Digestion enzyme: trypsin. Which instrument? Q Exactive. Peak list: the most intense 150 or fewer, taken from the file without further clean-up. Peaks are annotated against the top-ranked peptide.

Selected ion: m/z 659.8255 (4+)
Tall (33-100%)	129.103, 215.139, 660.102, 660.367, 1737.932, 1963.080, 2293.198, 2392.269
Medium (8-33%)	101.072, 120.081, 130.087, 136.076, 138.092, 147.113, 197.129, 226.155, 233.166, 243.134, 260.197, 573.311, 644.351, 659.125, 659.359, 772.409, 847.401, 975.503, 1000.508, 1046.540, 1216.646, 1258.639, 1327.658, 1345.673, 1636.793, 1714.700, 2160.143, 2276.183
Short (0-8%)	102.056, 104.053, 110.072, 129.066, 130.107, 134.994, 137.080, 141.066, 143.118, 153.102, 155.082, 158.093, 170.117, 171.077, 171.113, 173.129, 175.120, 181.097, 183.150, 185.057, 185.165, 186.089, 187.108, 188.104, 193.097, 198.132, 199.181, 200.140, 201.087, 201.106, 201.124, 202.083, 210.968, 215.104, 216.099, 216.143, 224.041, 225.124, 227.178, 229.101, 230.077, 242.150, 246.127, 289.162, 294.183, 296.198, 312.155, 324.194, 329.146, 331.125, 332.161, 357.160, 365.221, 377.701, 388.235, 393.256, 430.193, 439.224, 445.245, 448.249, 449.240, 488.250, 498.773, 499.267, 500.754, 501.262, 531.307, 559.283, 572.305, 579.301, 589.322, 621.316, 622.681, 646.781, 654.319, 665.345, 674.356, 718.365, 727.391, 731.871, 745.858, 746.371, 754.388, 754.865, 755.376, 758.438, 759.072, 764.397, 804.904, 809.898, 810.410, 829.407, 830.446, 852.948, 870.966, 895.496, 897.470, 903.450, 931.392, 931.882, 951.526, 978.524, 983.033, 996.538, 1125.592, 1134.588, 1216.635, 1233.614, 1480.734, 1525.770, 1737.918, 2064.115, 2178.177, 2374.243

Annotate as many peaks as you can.
175.120: y1 +R, 289.162: y3 +GG, 388.235: y4 +V, 573.311: y6 +GQ, 644.351: y7 +A, 772.409: y8 +Q, 903.450: y9 +M, 1000.508: y10 +P, 500.754: y10++, 531.307: b5, 758.438: b7 +LN, 895.496: b8 +H, 448.249: b8++, 996.538: b9 +T, 498.773: b9++, 572.305: b10++ +F, 1258.639: b11 +D, 1345.673: b12 +S, 754.865: b13++ +Y, 1636.793: b14 +Q, 158.093: y1-NH3, 499.267: y5-NH3, 755.376: y8-NH3, 978.524: b9-H2O, 1125.592: b10-H2O, 621.316: b11-NH3++, 1327.658: b12-H2O, 745.858: b13-H2O++, 809.898: b14-H2O++, 357.160: QPM internal, 101.072: Q immonium, 104.053: M immonium, 110.072: H immonium, 120.081: F immonium, 136.076: Y immonium, 137.080: Y immonium M+1

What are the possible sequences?
RGFGILNHTFDSYQPMQAGQVGGR [very strong]

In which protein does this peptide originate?
Large ribosomal subunit assembly factor BipA (bipA, O07631), residues 462 to 485.